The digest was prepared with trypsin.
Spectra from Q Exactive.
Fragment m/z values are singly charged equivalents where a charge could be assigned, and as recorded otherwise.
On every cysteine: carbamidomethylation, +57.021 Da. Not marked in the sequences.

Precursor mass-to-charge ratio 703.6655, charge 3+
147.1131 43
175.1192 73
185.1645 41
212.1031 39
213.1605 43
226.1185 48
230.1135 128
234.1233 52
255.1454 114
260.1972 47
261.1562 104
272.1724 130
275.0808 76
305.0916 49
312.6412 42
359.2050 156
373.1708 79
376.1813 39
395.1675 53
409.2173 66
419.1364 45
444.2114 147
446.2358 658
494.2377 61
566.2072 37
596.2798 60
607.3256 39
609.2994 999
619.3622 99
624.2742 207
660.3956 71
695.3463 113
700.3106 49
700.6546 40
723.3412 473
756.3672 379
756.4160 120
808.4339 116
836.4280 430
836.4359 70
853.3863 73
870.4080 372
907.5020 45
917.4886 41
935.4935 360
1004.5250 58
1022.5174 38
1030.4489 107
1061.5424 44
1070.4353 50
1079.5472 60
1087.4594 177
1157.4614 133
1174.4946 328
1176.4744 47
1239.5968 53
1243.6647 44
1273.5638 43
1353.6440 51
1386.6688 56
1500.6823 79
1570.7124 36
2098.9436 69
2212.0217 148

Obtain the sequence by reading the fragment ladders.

The precursor is at m/z 703.6655, its charge is 3+, and its neutral mass is 2107.975 Da.

Take water plus a proton (19.018) as the start and read the y series from the C-terminus:
y1 175.1192: +156.1014 = R
y2 272.1724: +97.0532 = P
y3 359.2050: +87.0326 = S
y4 446.2358: +87.0308 = S
y5 609.2994: +163.0636 = Y
y6 756.3672: +147.0678 = F
y7 870.4080: +114.0408 = N
y8 1030.4489: +160.0409 = C(+57.02)
y9 1087.4594: +57.0105 = G
y10 1174.4946: +87.0352 = S
y11 1273.5638: +99.0692 = V
Remaining mass between the last y ion and MH+: 835.42 = residues left unassigned

b ladder as read from the N-terminus, with a proton (1.007) as the base:
b2 230.1135: +229.1062 = a gap that fits Q + T (order open)
b? 624.2742: +394.1607 = residues left unassigned
b? 723.3412: +99.0670 = V
b? 836.4280: +113.0868 = L/I
b? 935.4935: +99.0655 = V
b? 1022.5174: +87.0239 = S
b? 1079.5472: +57.0298 = G
b? 1500.6823: +421.1351 = residues left unassigned

From these steps alone: {229.1062}{394.1607}VLVSGCNFYSSPR. Mass does not tell L from I, so L stands for either.

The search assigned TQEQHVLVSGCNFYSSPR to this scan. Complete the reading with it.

Gap 229.1062 -> TQ (229.106)
Gap 394.1607 -> EQH (394.160)
Its calculated mass is 2107.975 Da, and the precursor gives 2107.975.

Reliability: 99%
Peaks accounted for:
175.1192: y1
272.1724: y2
359.2050: y3
446.2358: y4
609.2994: y5
756.3672: y6
870.4080: y7
1030.4489: y8
1087.4594: y9
1174.4946: y10
1273.5638: y11
230.1135: b2
624.2742: b5
312.6412: b5++
723.3412: b6
836.4280: b7
935.4935: b8
1022.5174: b9
1079.5472: b10
1500.6823: b13
255.1454: y2-NH3
853.3863: y7-NH3
1070.4353: y9-NH3
1157.4614: y10-NH3
212.1031: b2-H2O
917.4886: b8-H2O
1004.5250: b9-H2O
1061.5424: b10-H2O
596.2798: a5
695.3463: a6
808.4339: a7
907.5020: a8
185.1645: VL-CO internal
213.1605: VL internal
275.0808: CN internal
305.0916: SGC internal
395.1675: EQH internal
419.1364: SGCN internal
494.2377: EQHV internal